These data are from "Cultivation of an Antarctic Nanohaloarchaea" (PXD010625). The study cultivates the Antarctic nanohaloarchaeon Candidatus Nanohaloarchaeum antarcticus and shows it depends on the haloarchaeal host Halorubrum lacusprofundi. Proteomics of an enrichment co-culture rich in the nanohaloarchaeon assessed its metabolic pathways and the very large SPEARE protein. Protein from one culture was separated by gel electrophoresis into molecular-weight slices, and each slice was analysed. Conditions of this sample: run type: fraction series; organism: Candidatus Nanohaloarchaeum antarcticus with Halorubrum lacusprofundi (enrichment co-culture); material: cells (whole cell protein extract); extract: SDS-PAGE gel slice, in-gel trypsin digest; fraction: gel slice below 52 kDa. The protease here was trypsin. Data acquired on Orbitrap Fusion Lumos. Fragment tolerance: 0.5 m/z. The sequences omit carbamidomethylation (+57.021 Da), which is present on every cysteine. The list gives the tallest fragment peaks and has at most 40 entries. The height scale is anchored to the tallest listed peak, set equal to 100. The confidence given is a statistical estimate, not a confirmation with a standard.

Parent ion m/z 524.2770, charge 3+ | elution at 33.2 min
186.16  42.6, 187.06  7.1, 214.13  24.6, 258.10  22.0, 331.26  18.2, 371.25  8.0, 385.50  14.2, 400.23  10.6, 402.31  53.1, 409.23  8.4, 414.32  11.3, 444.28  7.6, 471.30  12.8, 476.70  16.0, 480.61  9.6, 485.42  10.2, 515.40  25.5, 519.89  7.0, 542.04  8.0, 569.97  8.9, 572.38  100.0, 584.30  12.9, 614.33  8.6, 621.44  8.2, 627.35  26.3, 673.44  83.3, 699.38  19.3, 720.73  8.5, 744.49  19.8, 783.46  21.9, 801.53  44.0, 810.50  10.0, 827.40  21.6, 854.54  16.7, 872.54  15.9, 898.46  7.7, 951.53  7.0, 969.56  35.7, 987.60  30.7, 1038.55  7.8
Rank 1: NVADAIDAGATGLAVGR (0.99)
Modifications: none; Elemental formula: C65H111N21O24; Theoretical neutral mass: 1569.8111 Da; Mass error: -1.2 ppm; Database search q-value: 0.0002
Identified fragments: 186.16: a2; 214.13: b2; 331.26: y3; 400.23: b4; 402.31: y4; 414.32: b9(2+); 471.30: b5; 485.42: y11-H2O(2+); 515.40: y5; 519.89: b12-H2O(2+); 542.04: y12-H2O(2+); 572.38: y6; 584.30: b6; 673.44: y7; 699.38: b7; 744.49: y8; 783.46: y9-H2O; 801.53: y9; 827.40: b9; 854.54: y10-H2O; 872.54: y10; 898.46: b10; 987.60: y11; 1038.55: b12-H2O